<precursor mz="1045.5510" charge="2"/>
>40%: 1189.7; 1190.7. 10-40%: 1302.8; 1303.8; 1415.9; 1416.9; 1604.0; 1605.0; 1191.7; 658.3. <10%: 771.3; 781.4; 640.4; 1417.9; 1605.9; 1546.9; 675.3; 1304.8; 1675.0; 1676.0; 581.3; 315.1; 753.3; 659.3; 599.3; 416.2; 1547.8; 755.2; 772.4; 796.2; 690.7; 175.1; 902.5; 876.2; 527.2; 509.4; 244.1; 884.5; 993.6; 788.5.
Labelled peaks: 175.1 (y1), 416.2 (b4), 527.2 (b6-NH3), 581.3 (y4), 658.3 (b7-NH3), 659.3 (b7-NH3 13C), 675.3 (b7), 771.3 (b8-NH3), 772.4 (b8-NH3 13C), 781.4 (y6), 788.5 (b8), 884.5 (b9-NH3), 902.5 (y16++), 993.6 (y8), 1189.7 (y10), 1190.7 (y10 13C), 1302.8 (y11), 1303.8 (y11 13C), 1415.9 (y12), 1416.9 (y12 13C), 1546.9 (y13), 1547.8 (y13 13C), 1604.0 (y14), 1605.0 (y14 13C), 1675.0 (y15), 1676.0 (y15 13C)
Top candidate: TANEAGMIIPVVITVYQDR
P(correct): 0.99
Monoisotopic mass: 2089.0878 Da
Mass error: -0.2 ppm
Matched intensity: 82%
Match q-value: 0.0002

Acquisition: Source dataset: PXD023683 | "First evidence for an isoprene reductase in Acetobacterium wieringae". Sample conditions: organism: enrichment culture (Acetobacterium wieringae and Comamonas sp.); material: cells; medium: H2/bicarbonate minimal medium; treatment: no isoprene; time: 10 days. Proteins were digested with trypsin. Fragment spectra were generated by HCD and measured on Orbitrap Fusion Lumos. The fragment scans are low resolution (about ±0.5 m/z).